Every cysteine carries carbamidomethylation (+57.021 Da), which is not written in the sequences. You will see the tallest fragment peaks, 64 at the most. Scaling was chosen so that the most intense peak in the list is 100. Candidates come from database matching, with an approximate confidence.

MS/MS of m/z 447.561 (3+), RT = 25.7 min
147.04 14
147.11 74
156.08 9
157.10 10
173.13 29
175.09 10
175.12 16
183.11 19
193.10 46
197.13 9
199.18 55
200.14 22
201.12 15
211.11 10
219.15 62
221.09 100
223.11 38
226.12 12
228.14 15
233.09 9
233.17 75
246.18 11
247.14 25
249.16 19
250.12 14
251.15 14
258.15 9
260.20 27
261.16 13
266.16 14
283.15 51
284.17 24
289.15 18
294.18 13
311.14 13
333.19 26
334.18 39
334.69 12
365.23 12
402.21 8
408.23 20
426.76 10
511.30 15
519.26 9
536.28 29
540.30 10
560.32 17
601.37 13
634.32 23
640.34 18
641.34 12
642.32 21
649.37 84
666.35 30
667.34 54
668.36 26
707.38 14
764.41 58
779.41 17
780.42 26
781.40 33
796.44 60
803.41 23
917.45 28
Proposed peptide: YFLNYENIHK - very high
Mods: none | Molecular formula: C64H89N15O17 | Monoisotopic mass: 1339.6561 Da | Explained intensity: 16% | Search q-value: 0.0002
Matched peaks: y1 = 147.11 | y2-H2O = 266.16 | a2 = 283.15 | y2 = 284.17 | b2 = 311.14 | y6²⁺ = 402.21 | y4 = 511.30 | y5 = 640.34 | y6 = 803.41 | y7 = 917.45
Probably co-isolated: MGFNIGTR/2 at m/z 448.23, with y1 = 175.12 | y3 = 333.19 | y5 = 560.32 | y6 = 707.38 | y7 = 764.41

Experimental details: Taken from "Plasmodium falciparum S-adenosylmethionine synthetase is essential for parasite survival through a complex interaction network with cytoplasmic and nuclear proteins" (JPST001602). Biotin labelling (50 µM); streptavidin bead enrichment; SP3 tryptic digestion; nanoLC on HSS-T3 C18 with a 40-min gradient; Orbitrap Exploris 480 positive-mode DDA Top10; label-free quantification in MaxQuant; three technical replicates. Experimental condition: organism: Plasmodium falciparum; strain: NF54; extract: streptavidin pull-down of biotinylated proteins; method: nanoLC-MS/MS Orbitrap Exploris 480 DDA positive mode. Protease used: trypsin. Precursors were fragmented using HCD.